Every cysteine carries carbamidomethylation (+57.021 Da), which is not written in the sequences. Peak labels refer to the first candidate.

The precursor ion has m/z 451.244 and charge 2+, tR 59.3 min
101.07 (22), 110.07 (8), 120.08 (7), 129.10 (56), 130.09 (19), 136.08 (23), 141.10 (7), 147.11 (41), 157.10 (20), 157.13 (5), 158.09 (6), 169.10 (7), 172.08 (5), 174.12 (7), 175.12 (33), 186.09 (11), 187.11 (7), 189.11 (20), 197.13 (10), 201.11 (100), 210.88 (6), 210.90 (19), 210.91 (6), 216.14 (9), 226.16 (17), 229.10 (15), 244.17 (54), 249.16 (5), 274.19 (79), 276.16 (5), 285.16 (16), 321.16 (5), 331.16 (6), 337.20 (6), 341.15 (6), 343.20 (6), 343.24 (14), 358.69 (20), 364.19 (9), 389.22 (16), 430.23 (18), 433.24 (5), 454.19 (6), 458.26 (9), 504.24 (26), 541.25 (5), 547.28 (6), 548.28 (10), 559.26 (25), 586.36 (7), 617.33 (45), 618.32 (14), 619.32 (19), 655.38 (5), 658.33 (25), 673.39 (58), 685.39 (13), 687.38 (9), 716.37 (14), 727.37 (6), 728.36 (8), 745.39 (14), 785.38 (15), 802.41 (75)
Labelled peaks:
* 101.07 = imm(Q)
* 129.10 = a2
* 157.10 = b2
* 158.09 = y1-NH3
* 175.12 = y1
* 274.19 = y2
* 285.16 = b3
* 364.19 = y6-H2O^2+
* 389.22 = y3
* 504.24 = y4
* 617.33 = y5
* 728.36 = y6-NH3
* 745.39 = y6
* 785.38 = y7-NH3
* 802.41 = y7
ID: VGQLDDVR
Confidence in the match: almost certain
Molecular formula: C37H64N12O14
Theoretical neutral mass: 900.4665 Da
Backbone bonds with an ion: 7 of 7
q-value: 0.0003
Protein's organism: Drosophila melanogaster
Precursor neutral mass: 900.473 Da
Order not fixed by the main ion series: none

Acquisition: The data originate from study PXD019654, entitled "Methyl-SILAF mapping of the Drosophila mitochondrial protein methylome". The sample was obtained from Drosophila melanogaster. Digestion was done with trypsin. Fragmentation was carried out by HCD.